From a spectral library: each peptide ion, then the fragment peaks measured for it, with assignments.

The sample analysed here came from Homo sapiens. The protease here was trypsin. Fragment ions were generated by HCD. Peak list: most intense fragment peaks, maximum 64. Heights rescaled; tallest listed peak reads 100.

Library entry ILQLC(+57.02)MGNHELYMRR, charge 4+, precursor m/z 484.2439
110.071:58 "immonium H", 131.118:25, 133.043:36 "immonium C(cam)", 175.119:46 "y1", 197.128:35
199.180:68 "a2", 214.155:25 "internal LQ-CO", 216.080:10, 225.123:16, 227.175:16 "b2"
237.134:12, 242.149:37 "internal LQ", 303.213:17, 367.244:16, 369.707:11 "y5++"
379.221:15, 385.153:16, 475.775:12, 480.328:18, 489.553:12 "y11+++"
502.758:15 "y7++", 563.930:39, 588.290:66 "y9++", 645.297:10 "y10-NH3++", 653.809:72 "y10++"
662.348:7, 725.312:20 "y11-NH3++", 733.824:100 "y11++", 790.366:58 "y12++", 831.491:16
845.884:18 "y13-NH3++", 854.401:7 "y13++", 862.446:8, 869.460:8, 906.628:2
944.489:2, 968.533:2, 980.524:3, 998.503:2, 999.503:4
1019.481:2, 1083.554:2, 1132.504:2, 1151.506:2, 1158.549:3 "y9-NH3"
1173.432:2, 1240.457:2, 1292.530:3, 1310.538:3, 1613.969:1
1721.418:1
Match confidence: 0.99

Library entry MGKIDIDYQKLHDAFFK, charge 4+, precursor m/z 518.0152
120.080:60 "immonium F", 129.101:100 "y1-H2O", 130.085:19 "y1-NH3", 136.075:40 "immonium Y", 147.112:22 "y1"
186.122:30 "internal GK", 201.122:10 "internal ID-CO", 229.117:8 "internal ID", 251.101:9, 254.148:8
288.201:10, 294.179:17 "y2", 301.185:5, 315.684:5, 344.143:4 "internal DID"
382.687:5 "y6++", 387.269:8, 411.184:6, 414.232:11 "internal GKID", 430.247:6 "b4"
441.246:5 "y3", 458.306:22, 503.275:4 "y8++", 512.285:12 "y4", 545.271:15 "b5"
558.299:5 "y9-H2O++", 558.792:12 "y9-NH3++", 605.373:24, 606.376:39, 627.310:13 "y5"
646.670:9 "y16+++", 648.836:14 "y10++", 706.348:18 "y11++", 717.406:7, 734.415:11
735.418:26, 764.366:21 "y6", 820.400:17 "y13++", 833.486:5, 848.500:5
876.944:9 "y14++", 877.450:26 "y7", 900.403:1, 905.526:4, 971.000:1
971.460:1, 987.497:1, 1003.493:2, 1005.543:11 "y8", 1013.493:2
1071.527:1, 1101.490:1, 1116.581:2 "y9-NH3", 1118.520:4, 1128.523:2
1133.598:2 "y9", 1173.182:1, 1265.588:2, 1296.670:1 "y10", 1346.635:2
1411.687:2 "y11", 1459.714:1
Match confidence: 0.99

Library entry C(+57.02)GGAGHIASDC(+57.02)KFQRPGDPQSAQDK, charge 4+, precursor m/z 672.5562
110.071:20 "immonium H", 129.102:100 "y1-H2O", 130.086:15 "y1-NH3", 133.043:43 "a1", 147.113:27 "y1"
175.119:24, 218.059:16 "b2", 226.118:12 "internal PQ", 262.139:17 "y2", 270.602:14 "b6++"
275.081:21 "b3", 290.146:11, 313.149:5 "internal PQS", 327.145:11 "b7++", 357.249:6
373.170:6 "y3-NH3", 387.191:8 "y7++", 390.197:6 "y3", 402.701:4, 405.151:5
436.231:4, 461.235:5 "y4", 493.251:5, 495.234:10, 500.355:19
523.171:8, 540.197:26 "b6", 548.268:13 "y5", 587.949:41 "y15+++", 668.301:50 "p-NH3++++"
701.336:15, 737.357:46 "y13++", 773.378:74 "y7", 781.367:12 "y21+++", 824.056:24 "y23+++"
843.063:29 "y24+++", 863.428:14, 881.419:13 "y15++", 909.350:13, 922.424:26
926.374:21 "b10", 957.918:10 "b18++", 982.449:22 "y17++", 1017.968:32 "y18++", 1036.469:14
1073.542:12, 1074.513:14 "y19++", 1105.646:4, 1130.618:6, 1143.575:6
1144.578:25, 1191.520:8, 1211.601:3, 1212.587:2, 1245.540:1
1262.557:12, 1375.635:4, 1487.660:1
Match confidence: 0.99

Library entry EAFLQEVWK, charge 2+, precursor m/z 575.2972
120.080:100 "immonium F", 147.112:17 "y1", 155.080:17, 159.091:14 "immonium W", 173.091:31 "a2"
183.075:12 "b2-H2O", 201.086:21 "b2", 233.163:16 "internal FL-CO", 242.148:8 "internal LQ", 258.107:10 "internal QE"
261.158:5 "internal FL", 288.169:3, 316.163:5 "y2-NH3", 330.143:6 "b3-H2O", 333.190:36 "y2"
348.153:5 "b3", 357.175:9 "internal QEV", 371.190:9 "internal LQE", 401.724:2 "y6++", 415.231:3 "y3-NH3"
430.236:1, 432.257:12 "y3", 443.226:3 "b4-H2O", 470.258:4 "internal LQEV", 518.257:6 "internal FLQE"
526.224:2, 543.295:4, 561.300:17 "y4", 573.368:2, 617.325:2
671.348:8 "y5-H2O", 672.331:21 "y5-NH3", 689.357:34 "y5", 700.324:3 "b6-H2O", 767.403:3
785.414:2 "y6-NH3", 794.419:1, 802.440:31 "y6", 925.455:2, 949.508:14 "y7"
1020.546:2 "y8"
Match confidence: 0.99

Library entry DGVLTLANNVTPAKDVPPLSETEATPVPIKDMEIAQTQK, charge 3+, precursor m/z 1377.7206
129.102:19 "y1-H2O", 147.113:12 "y1", 169.134:10 "internal VP-CO", 197.129:8 "internal VP", 244.129:7 "a3"
257.161:7 "y2-H2O", 258.145:10 "y2-NH3", 272.124:45 "b3", 275.172:13 "y2", 308.197:13 "internal PPL"
376.219:32 "y3", 385.208:14 "b4", 395.229:7 "internal PPLS", 468.246:36 "b5-H2O", 486.257:25 "b5"
504.278:17 "y4", 511.289:10 "internal PAKDV", 575.315:30 "y5", 581.330:29 "b6-H2O", 599.341:12 "b6"
612.335:9, 625.316:7 "internal PPLSET", 652.367:13 "b7-H2O", 670.379:17 "b7", 688.398:13 "y6"
701.374:41 "y12++", 754.361:13, 799.434:28 "y14++", 799.936:30 "y14++ 13C", 825.394:12
849.959:14 "y15++", 898.464:20 "b9", 908.433:9, 926.445:18, 948.482:16 "y8"
980.508:8 "b10-NH3", 997.532:28 "b10", 1026.528:9, 1063.515:15 "y9", 1081.560:12 "b11-NH3"
1098.581:14 "b11", 1122.570:8, 1155.267:11, 1178.607:8 "b12-NH3", 1191.607:13 "y10"
1250.327:17, 1262.156:48 "y23++", 1262.658:100 "y23++ 13C", 1288.020:17, 1372.390:73
1401.742:57 "y12", 1436.725:12, 1517.797:67, 1568.322:44, 1597.863:63 "y14"
1608.859:58 "b16", 1617.853:16, 1699.913:14, 1731.908:21, 1767.422:31
1815.446:11, 1823.962:10, 1874.489:7, 1879.480:8
Match confidence: 0.99